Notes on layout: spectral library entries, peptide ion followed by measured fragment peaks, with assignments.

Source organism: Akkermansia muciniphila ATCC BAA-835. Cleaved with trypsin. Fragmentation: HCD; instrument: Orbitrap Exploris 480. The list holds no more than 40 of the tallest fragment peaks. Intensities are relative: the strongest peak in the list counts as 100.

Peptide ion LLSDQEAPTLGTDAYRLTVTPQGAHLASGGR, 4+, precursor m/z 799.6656
101.071 9 immonium Q
110.071 7 immonium H
129.102 9
199.107 7 internal PT
199.180 42 a2
227.175 25 b2
244.093 7 internal DQ
258.108 7 internal QE
329.145 9 internal QEA
331.125 9 internal SDQ
373.135 7 internal DQE
447.231 10 y5
460.168 13 internal SDQE
525.775 33 y11²⁺
531.204 9
560.315 11 y6
576.301 8 y12²⁺
686.344 10 b6
697.374 9 y7
710.035 13 y21³⁺
747.730 7 y22³⁺
757.373 8 b7
781.417 10 y23³⁺
795.415 9 parent-NH3⁴⁺
808.094 11
813.768 100 y24³⁺
814.749 23
825.433 11 y9
837.447 30 y25³⁺
880.458 7 y26³⁺
917.469 9
928.002 9 y18²⁺
985.512 9 y19²⁺
1036.044 8 y20²⁺
1050.543 25 y11
1064.554 44 y21²⁺
1121.094 19 y22²⁺
1171.615 15 y23²⁺
1220.144 55 y24²⁺
1255.656 11 y25²⁺
Confidence: firm

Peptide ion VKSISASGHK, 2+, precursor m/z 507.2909
120.081 22
129.102 100 y1-H2O
147.113 10 y1
173.128 16
175.118 6
201.123 10
228.170 16 b2
328.669 7
365.186 20
386.708 9
395.714 24
407.706 16
419.566 15
419.900 9
448.751 6 y9-H2O²⁺
449.235 7
457.757 23 y9²⁺
458.230 32
498.288 10 parent-H2O²⁺
498.766 8
501.258 6
504.252 24
519.277 14
528.326 15
581.269 5
586.294 19 y6
628.842 8
632.312 8
656.336 16
682.314 9
686.357 9
699.379 13 y7
727.378 7
729.364 28
757.458 9
768.402 13 y8-H2O
786.410 94 y8
790.421 14
814.405 33
915.450 13
Confidence: firm

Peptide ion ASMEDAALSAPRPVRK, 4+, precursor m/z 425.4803
104.053 9 immonium M
110.071 4
120.081 4
129.102 5 y1-H2O
131.081 8 a2
143.081 8 internal AA
157.133 5
159.076 6 b2
175.119 3
191.085 8 internal SM-CO
219.079 4 internal SM
261.090 4 internal ME
368.234 6 y6-NH3²⁺
376.118 6 internal MED
376.748 12 y6²⁺
391.735 29
412.268 10 y7²⁺
447.273 5 y8-NH3²⁺
448.277 22
455.783 100 y8²⁺
483.796 10
503.321 3 y9-H2O²⁺
503.817 5 y9-NH3²⁺
512.325 60 y9²⁺
516.176 5 b5-H2O
534.186 8 b5
547.843 28 y10²⁺
576.828 4
583.363 7 y11²⁺
587.212 6 b6-H2O
605.221 7 b6
633.332 4
640.876 11 y12²⁺
641.367 9
641.855 3
676.261 4 b7
696.388 5 y13-H2O²⁺
705.398 13 y13²⁺
735.469 4 y6-NH3
746.414 3
Confidence: firm

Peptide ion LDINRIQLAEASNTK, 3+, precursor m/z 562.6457
101.071 8 immonium Q
104.053 6
129.102 18 y1-H2O
147.113 9 y1
183.112 13
201.123 28 a2
229.118 34 b2
248.161 11 y2
349.219 7
362.202 10 y3
427.249 10 b7²⁺
445.727 6
446.230 6
449.234 14 y4
483.791 5 b8²⁺
520.274 31 y5
612.346 13 b5
615.845 11 y11²⁺
625.379 14
631.298 5 y6-H2O
649.315 36 y6
664.343 9
672.864 51 y12²⁺
694.345 8
720.352 40 y7
720.895 14 y13-NH3²⁺
721.369 11
725.431 11 b6
729.406 88 y13²⁺
740.402 13
744.840 6
777.908 9 y14-H2O²⁺
778.409 17 y14-NH3²⁺
786.921 100 y14²⁺
794.370 12
833.435 20 y8
853.488 34 b7
924.522 6
938.551 6
961.497 6 y9
Confidence: firm